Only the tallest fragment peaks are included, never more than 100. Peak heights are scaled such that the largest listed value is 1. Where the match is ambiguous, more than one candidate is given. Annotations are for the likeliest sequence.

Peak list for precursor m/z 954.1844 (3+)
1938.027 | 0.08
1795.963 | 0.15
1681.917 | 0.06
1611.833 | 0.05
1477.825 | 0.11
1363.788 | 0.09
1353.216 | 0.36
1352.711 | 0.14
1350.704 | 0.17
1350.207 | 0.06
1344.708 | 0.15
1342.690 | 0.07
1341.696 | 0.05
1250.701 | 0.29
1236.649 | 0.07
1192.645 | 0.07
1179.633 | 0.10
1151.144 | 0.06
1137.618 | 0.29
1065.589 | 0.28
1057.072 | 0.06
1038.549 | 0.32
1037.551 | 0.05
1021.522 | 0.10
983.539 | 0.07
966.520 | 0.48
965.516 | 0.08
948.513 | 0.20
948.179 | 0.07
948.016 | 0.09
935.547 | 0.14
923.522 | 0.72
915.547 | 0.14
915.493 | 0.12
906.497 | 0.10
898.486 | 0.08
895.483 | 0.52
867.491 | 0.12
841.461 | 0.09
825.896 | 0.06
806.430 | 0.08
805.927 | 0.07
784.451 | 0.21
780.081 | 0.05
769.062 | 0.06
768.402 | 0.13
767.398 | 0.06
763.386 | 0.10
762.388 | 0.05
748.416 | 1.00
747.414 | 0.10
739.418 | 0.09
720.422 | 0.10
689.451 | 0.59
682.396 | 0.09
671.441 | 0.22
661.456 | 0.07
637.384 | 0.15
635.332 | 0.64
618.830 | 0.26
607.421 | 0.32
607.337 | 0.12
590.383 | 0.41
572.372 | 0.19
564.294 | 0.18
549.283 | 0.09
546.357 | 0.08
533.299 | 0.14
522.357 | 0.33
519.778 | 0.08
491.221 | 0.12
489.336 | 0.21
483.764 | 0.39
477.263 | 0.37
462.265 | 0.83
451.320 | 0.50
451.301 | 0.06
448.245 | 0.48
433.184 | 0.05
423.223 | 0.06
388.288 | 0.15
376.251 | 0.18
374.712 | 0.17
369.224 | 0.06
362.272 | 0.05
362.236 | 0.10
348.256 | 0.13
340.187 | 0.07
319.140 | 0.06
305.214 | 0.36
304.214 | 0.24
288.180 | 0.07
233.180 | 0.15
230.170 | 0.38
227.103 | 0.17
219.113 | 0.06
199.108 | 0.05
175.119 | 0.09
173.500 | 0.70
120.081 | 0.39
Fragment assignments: 748.416 b_5, 462.265 y_6++, 923.522 y_6, 635.332 b_4, 895.483 b_6, 451.320 y_1, 966.520 b_7, 120.081 imm(F), 477.263 b_2, 305.214 whole tag, 1038.549 y_7, 607.421 y_2, 1137.618 y_8, 1250.701 y_9, 1065.589 b_8, 304.214 y_2++, 948.513 precursor-NH3+++, 564.294 b_3, 1795.963 y_14, 607.337 a_4, 867.491 a_6, 1477.825 y_11, 906.497 y_6-NH3, 1179.633 b_9, 1021.522 y_7-NH3, 720.422 a_5, 362.236 b_1, 841.461 y_13++, 1363.788 y_10, 682.396 y_10++, 739.418 y_11++, 948.016 y_15++, 519.778 y_7++, 1938.027 b_16, 898.486 y_14++, 1192.645 y_20++, 948.179 precursor-H2O+++, 983.539 y_16++, 1236.649 b_10, 1057.072 y_17++, 319.140 NGF internal, 219.113 FA internal, 1681.917 y_13, 433.184 NGFN internal
Peptide: (+304.21)-GDSALFAVNGFNILVDGGSDRK(+304.21) [very strong]
Monoisotopic mass: 2859.5376 Da
Matched intensity: 53%
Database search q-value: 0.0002

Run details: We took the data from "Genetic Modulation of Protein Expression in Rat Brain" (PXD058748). Species sampled: Rattus norvegicus. The protease used was trypsin. Instrument and fragmentation method: Orbitrap Fusion, HCD.